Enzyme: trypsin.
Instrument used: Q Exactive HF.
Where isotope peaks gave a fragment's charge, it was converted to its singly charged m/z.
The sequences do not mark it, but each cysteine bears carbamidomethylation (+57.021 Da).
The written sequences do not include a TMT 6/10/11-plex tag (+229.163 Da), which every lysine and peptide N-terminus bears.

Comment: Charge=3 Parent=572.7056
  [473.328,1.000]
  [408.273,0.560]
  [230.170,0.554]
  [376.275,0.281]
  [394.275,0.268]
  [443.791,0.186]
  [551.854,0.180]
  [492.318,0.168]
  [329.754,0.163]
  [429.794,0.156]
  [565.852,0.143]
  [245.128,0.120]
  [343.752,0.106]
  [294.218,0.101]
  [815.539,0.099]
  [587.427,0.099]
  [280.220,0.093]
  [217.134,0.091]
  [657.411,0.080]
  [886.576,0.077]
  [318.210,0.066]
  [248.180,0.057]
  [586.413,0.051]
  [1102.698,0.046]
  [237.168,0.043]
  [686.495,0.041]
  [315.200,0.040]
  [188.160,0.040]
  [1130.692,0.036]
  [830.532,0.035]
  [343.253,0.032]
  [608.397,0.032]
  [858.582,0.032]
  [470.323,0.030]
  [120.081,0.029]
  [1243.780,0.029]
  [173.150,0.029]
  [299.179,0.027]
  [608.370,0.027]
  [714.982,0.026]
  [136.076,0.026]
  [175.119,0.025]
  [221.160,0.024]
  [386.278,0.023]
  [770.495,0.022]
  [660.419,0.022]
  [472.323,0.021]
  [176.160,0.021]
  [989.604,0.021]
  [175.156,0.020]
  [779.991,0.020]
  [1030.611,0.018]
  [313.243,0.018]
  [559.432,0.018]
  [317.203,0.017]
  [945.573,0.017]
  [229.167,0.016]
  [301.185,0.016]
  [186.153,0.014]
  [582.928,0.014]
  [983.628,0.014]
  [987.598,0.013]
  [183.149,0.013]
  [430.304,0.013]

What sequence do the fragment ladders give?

The precursor has m/z 572.7056 and charge 3+, which gives a neutral mass of 1715.095 Da.

In the y series, reading runs from the C-terminus and begins at water plus a proton (19.018):
y1 376.275: +357.257 = K(+229.16)
y2 473.328: +97.053 = P
y3 586.413: +113.085 = L/I
y5 830.532: +244.119 = a gap consistent with F + P, or L/I + M
y7 1030.611: +200.079 = a gap consistent with A + E
Spacing between the final y ion and MH+: 685.49 = a gap consistent with K(+229.16) + V, after taking off the terminal +229.16

b ions in order from the N-terminus, measured from a proton (1.007):
b1 587.427: +586.420 = K(+229.16) with the terminal +229.16
b2 686.495: +99.068 = V
b3 815.539: +129.044 = E
b4 886.576: +71.037 = A
b5 983.628: +97.052 = P
b6 1130.692: +147.064 = F
b7 1243.780: +113.088 = L/I
Last b ion to MH+ minus water: 454.31 = a gap consistent with K(+229.16) + P

The peptide comes out as KVEAPFIPK, calculated mass 1715.095 Da. The masses do not tell L from I, so that choice is not read from the ladders.

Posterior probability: 99%
Assignments: immonium F 120.081, int PF-28 217.134, tag ion 230.170, y2^2 237.168, int PF 245.128, b1^2 294.218, b2^2 343.752, y1 376.275, b3^2 408.273, b4^2 443.791, y2 473.328, b5^2 492.318, a1 559.432, b6^2 565.852, y3 586.413, b1 587.427, b2 686.495, b3 815.539, y5 830.532, a4 858.582, b4 886.576, b5 983.628, y7 1030.611, a6 1102.698, b6 1130.692, b7 1243.780